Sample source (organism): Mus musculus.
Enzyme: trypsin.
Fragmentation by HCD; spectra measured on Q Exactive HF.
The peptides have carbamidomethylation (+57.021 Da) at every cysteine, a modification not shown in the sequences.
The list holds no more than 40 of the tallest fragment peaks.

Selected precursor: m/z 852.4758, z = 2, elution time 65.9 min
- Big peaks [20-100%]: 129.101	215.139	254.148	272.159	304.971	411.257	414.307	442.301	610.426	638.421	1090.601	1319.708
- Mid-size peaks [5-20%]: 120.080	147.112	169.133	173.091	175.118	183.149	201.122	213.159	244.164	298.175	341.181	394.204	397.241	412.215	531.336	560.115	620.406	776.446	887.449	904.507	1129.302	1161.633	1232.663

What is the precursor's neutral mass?
The expression (m/z − 1.00728) × 2 evaluates to 1702.937 Da.

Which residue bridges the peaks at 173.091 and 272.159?
Observed 99.068, residue mass 99.068, matched to valine (V).

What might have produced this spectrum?
* ATVISAASVQSASSAIIK 99%

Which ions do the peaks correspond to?
147.112 is y(1), 776.446 is y(8), 904.507 is y(9), 1090.601 is y(11), 1161.633 is y(12), 1232.663 is y(13), 1319.708 is y(14), 173.091 is b(2), 272.159 is b(3), 129.101 is y(1)-18, 254.148 is b(3)-18, 244.164 is a(3)